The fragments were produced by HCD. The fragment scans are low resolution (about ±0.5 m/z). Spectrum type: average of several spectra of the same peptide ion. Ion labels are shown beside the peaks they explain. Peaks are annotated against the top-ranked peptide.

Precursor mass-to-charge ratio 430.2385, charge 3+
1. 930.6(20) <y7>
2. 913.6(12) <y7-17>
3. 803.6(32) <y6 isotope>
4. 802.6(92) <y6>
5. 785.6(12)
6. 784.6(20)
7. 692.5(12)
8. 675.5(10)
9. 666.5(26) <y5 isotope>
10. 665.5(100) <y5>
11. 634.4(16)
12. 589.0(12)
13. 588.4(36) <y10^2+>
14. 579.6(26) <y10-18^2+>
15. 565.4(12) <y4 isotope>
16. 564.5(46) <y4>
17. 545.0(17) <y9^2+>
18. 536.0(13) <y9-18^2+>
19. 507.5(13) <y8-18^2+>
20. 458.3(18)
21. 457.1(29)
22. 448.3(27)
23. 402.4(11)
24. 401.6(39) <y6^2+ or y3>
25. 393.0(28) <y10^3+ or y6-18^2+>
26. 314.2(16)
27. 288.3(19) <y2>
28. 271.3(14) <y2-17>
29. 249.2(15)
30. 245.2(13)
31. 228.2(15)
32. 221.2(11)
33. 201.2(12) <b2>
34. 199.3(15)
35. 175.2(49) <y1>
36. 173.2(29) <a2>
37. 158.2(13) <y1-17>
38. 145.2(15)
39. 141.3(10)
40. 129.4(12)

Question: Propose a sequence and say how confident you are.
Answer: ISGTQHTYILR
Est. probability: 99%

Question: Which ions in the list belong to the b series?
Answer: b2.

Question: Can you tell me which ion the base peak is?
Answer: It is y5 at m/z 665.5: the last 5 residues (TYILR), charge 1+.

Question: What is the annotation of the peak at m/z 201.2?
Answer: m/z 201.2 is assigned as b2, that is, the first 2 residues (IS), charge 1+.